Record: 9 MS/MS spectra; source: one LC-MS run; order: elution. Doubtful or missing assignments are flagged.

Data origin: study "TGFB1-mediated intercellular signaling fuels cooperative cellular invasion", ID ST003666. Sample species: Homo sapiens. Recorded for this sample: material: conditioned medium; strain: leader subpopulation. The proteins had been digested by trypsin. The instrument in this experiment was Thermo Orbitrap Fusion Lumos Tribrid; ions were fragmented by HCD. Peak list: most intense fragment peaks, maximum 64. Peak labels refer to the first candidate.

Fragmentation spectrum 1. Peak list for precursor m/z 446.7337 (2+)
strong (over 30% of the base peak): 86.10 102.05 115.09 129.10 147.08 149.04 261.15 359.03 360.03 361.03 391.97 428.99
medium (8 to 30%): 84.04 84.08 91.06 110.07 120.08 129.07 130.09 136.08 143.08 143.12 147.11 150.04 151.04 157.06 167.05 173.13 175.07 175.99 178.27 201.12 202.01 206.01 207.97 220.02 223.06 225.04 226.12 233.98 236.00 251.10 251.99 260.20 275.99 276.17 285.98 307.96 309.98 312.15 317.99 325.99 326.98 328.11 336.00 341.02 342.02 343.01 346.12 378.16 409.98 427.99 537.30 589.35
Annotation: 147.11 is y1 +K, 260.20 is y2 +L, 589.35 is y5 +DTL, 175.07 is b2 +SS, 129.10 is y1-H2O, 130.09 is y1-NH3, 157.06 is b2-H2O, 147.08 is a2, 84.04 is immonium E-H2O, 84.08 is immonium K-NH3, 86.10 is immonium L/I, 102.05 is immonium E
Interpretation: SSEDTLLK 60%
Neutral mass: 891.453 Da

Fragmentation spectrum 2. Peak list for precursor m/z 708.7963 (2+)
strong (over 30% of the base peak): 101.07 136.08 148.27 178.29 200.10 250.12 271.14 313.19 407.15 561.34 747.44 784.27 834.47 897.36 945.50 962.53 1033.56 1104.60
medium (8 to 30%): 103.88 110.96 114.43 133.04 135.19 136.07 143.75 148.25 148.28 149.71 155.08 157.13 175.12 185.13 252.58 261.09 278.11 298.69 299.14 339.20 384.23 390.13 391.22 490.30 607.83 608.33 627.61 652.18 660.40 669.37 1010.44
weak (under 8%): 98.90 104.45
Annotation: 175.12 is y1 +R, 784.27 is y6, 897.36 is y7 +L, 1010.44 is y8 +L, 278.11 is b2 +NY, 407.15 is b3 +E, 261.09 is b2-NH3, 390.13 is b3-NH3, 250.12 is a2, 136.08 is immonium Y
Interpretation: NYELLC(cys)GDNTR 85%
Neutral mass: 1415.578 Da

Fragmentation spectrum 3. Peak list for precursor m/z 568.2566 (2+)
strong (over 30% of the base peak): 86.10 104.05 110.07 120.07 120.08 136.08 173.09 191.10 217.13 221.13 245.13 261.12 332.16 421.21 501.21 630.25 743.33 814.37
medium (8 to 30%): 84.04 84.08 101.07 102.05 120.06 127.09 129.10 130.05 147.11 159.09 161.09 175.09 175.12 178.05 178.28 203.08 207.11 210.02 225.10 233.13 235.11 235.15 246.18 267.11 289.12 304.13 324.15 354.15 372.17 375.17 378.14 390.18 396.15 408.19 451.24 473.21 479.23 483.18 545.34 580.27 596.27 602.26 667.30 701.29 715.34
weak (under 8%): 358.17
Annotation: 120.07 is y1 +T, 191.10 is y2 +A, 235.11 is b2 +FS, 372.17 is b3 +H, 501.21 is b4 +E, 630.25 is b5 +E, 743.33 is b6 +I, 814.37 is b7 +A, 473.21 is b8++ +M, 102.05 is y1-H2O, 173.09 is y2-H2O, 304.13 is y3-H2O, 375.17 is y4-H2O, 354.15 is b3-H2O, 207.11 is a2, 602.26 is a5, 715.34 is a6, 175.09 is internal AM-CO, 203.08 is internal AM, 225.10 is internal SH, 267.11 is internal HE, 378.14 is internal HEE-H2O, 396.15 is internal HEE, 483.18 is internal SHEE, 84.04 is immonium E-H2O, 86.10 is immonium L/I, 104.05 is immonium M, 110.07 is immonium H, 120.08 is immonium F
Interpretation: FSHEEIAMAT 99%
Neutral mass: 1134.499 Da

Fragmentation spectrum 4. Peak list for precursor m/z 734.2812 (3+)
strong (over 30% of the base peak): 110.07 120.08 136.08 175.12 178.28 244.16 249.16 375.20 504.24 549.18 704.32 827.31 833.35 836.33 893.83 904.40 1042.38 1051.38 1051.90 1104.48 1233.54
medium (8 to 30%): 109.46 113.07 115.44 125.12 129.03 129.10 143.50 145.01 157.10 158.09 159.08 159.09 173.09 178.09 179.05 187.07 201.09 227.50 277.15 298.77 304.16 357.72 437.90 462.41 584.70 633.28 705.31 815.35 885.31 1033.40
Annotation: 175.12 is y1 +R, 304.16 is y2 +E, 375.20 is y3 +A, 504.24 is y4 +E, 633.28 is y5 +E, 704.32 is y6 +A, 833.35 is y7 +E, 904.40 is y8 +A, 1104.48 is y10 +AE, 1233.54 is y11 +E, 836.33 is y15++, 893.83 is y16++ +D, 1051.38 is y19++ +GEE, 157.10 is b2 +VG, 158.09 is y1-NH3, 815.35 is y7-H2O, 827.31 is y15-H2O++, 885.31 is y16-NH3++, 1042.38 is y19-H2O++, 129.10 is a2, 159.08 is internal GE-CO, 173.09 is internal EA-CO, 187.07 is internal GE, 201.09 is internal EA
Interpretation: VGEEDEEAAEAEAEAEEAER, carrying a calcium ion in place of two protons (+37.947 Da) at an undetermined site 90%
Neutral mass: 2199.822 Da

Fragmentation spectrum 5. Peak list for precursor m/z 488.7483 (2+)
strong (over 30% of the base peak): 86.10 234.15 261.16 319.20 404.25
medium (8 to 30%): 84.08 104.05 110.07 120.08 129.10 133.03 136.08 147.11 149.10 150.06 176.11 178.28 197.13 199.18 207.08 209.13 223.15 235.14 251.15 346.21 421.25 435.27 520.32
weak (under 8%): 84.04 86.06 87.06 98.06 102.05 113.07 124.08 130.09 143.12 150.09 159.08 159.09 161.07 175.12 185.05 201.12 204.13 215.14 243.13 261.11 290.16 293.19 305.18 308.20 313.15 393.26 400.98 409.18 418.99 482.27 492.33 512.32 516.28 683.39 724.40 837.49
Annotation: 150.06 is y1 +M, 207.08 is y2 +G, 251.15 is b2 +HI, 421.25 is b4 +GL, 520.32 is b5 +V, 683.39 is b6 +Y, 290.16 is b3-H2O, 223.15 is a2, 393.26 is a4, 492.33 is a5, 86.10 is immonium L/I, 104.05 is immonium M, 110.07 is immonium H, 136.08 is immonium Y
Interpretation: HIGLVYSGM 80%
Neutral mass: 975.482 Da

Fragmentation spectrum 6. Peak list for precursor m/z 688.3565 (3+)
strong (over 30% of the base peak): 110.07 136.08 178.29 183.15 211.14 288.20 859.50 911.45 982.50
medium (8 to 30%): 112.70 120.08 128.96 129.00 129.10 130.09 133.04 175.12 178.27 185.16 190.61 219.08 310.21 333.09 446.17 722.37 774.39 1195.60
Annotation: 175.12 is y1 +R, 288.20 is y2 +L, 774.39 is y6, 911.45 is y7 +H, 1195.60 is y10 +NVA, 211.14 is b2 +PL, 310.21 is b3 +V, 982.50 is b9, 183.15 is a2, 333.09 is internal C(cam)GD, 446.17 is internal LC(cam)GD, 110.07 is immonium H, 133.04 is immonium C(cam)
Interpretation: PLVLC(cam)GDLNVAHEEIDLR 90%
Neutral mass: 2062.048 Da

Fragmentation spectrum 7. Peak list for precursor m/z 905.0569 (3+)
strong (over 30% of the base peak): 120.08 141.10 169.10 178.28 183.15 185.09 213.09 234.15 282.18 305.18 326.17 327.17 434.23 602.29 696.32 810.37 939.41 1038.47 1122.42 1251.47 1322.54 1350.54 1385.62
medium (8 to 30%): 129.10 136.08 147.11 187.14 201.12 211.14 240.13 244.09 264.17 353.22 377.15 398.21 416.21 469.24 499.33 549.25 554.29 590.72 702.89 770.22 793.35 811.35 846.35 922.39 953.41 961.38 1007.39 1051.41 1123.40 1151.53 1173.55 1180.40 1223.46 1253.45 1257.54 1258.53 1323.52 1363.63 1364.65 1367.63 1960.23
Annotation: 147.11 is y1 +K, 234.15 is y2 +S, 305.18 is y3 +A, 434.23 is y4 +E, 549.25 is y5 +D, 696.32 is y6 +F, 810.37 is y7 +N, 939.41 is y8 +E, 1038.47 is y9 +V, 1363.63 is y12 +PDL, 922.39 is y16++, 169.10 is b2 +AP, 282.18 is b3 +L, 353.22 is b4 +A, 1007.39 is b10, 1122.42 is b11 +D, 1251.47 is b12 +E, 1350.54 is b13 +V, 129.10 is y1-H2O, 416.21 is y4-H2O, 793.35 is y7-NH3, 264.17 is b3-H2O, 141.10 is a2, 1223.46 is a12, 1322.54 is a13, 183.15 is internal PL-CO, 185.09 is internal PD-CO, 211.14 is internal PL, 213.09 is internal PD, 244.09 is internal EN, 326.17 is internal EVP, 377.15 is internal NFD, 120.08 is immonium F
Interpretation: APLATGEDDDDEVPDLVENFDEASK with a sodium ion in place of a proton (+21.982 Da); the site is not settled 90%
Neutral mass: 2712.149 Da

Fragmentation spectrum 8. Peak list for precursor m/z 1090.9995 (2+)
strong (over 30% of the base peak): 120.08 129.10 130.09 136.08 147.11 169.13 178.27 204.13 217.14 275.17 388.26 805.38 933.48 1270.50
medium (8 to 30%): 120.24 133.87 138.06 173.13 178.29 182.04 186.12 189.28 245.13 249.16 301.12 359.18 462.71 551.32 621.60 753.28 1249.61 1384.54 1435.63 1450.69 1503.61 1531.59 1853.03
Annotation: 147.11 is y1 +K, 204.13 is y2 +G, 275.17 is y3 +A, 388.26 is y4 +I, 551.32 is y5 +Y, 245.13 is b2 +IM, 359.18 is b3 +N, 753.28 is b7, 1270.50 is b12, 1384.54 is b14 +GG, 1531.59 is b15 +F, 129.10 is y1-H2O, 130.09 is y1-NH3, 186.12 is y2-H2O, 217.14 is a2, 120.08 is immonium F, 136.08 is immonium Y
Interpretation: IMNGEADAMSLDGGFVYIAGK, carrying a sodium ion in place of a proton (+21.982 Da) at an undetermined site 90%
Neutral mass: 2179.984 Da

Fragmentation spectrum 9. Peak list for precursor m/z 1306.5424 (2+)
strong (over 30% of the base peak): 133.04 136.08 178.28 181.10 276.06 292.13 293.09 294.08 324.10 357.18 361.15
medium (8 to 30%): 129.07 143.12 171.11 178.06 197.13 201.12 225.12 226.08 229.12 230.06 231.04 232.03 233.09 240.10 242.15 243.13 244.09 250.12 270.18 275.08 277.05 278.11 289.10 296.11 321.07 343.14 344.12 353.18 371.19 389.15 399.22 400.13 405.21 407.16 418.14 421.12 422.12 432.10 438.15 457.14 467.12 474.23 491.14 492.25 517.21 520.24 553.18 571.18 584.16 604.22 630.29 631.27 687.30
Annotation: 293.09 is y2 +C(cam)N, 571.18 is y4 +N(deam)Y, 171.11 is b2 +GI, 270.18 is b3 +V, 399.22 is b4 +E, 275.08 is y2-H2O, 276.06 is y2-NH3, 438.15 is y3-H2O, 553.18 is y4-H2O, 143.12 is a2, 133.04 is immonium C(cam), 136.08 is immonium Y
Interpretation: GIVEQC(cam)C(cam)TSIC(cam)SLYQLEN(deam)YC(cam)N 35% or GIVEQC(cam)C(cam)TSIC(cam)SLYQLENYC(cam)N(deam) 20%
Same sequence; the site is what is uncertain.
Neutral mass: 2611.070 Da